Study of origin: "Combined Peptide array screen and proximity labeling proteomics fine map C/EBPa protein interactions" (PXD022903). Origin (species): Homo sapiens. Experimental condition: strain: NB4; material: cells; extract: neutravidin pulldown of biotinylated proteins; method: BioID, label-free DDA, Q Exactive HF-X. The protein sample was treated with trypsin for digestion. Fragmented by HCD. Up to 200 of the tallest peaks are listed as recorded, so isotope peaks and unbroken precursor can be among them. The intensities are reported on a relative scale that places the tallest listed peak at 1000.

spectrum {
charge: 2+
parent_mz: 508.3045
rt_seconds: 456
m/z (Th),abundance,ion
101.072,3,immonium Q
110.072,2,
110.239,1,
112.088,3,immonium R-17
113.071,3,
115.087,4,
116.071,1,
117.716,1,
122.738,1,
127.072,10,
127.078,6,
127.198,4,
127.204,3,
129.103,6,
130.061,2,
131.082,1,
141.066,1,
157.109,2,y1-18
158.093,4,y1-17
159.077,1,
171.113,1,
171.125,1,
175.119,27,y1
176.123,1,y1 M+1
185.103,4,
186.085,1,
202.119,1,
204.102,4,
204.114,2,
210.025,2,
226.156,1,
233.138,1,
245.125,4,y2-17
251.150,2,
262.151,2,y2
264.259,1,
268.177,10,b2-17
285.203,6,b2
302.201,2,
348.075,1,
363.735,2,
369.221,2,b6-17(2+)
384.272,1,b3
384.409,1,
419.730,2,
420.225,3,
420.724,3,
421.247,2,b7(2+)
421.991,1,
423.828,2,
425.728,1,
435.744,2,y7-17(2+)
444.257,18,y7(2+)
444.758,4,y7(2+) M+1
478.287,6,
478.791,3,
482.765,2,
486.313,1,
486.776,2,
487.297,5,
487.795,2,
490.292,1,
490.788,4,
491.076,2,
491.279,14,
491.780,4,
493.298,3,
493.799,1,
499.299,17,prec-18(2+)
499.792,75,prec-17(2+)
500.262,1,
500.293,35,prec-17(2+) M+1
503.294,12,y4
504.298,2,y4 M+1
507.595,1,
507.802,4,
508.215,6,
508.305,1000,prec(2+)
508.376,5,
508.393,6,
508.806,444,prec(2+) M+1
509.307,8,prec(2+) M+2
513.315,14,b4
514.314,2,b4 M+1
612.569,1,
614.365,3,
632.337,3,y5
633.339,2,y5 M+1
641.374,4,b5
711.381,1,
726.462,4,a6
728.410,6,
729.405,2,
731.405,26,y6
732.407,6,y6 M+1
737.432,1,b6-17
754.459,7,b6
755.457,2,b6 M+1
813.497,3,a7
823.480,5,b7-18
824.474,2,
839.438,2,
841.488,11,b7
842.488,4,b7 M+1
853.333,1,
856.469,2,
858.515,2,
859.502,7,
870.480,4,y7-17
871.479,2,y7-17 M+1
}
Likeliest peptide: KRVEQLSR
Confidence: very high, 99%
Close rivals: none in contention
PTMs: none; Explained intensity: 90%; Bond coverage: 7 of 7; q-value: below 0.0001; Species: Homo sapiens; Observed mass: 1014.594 Da; Order not shown by the fragments: none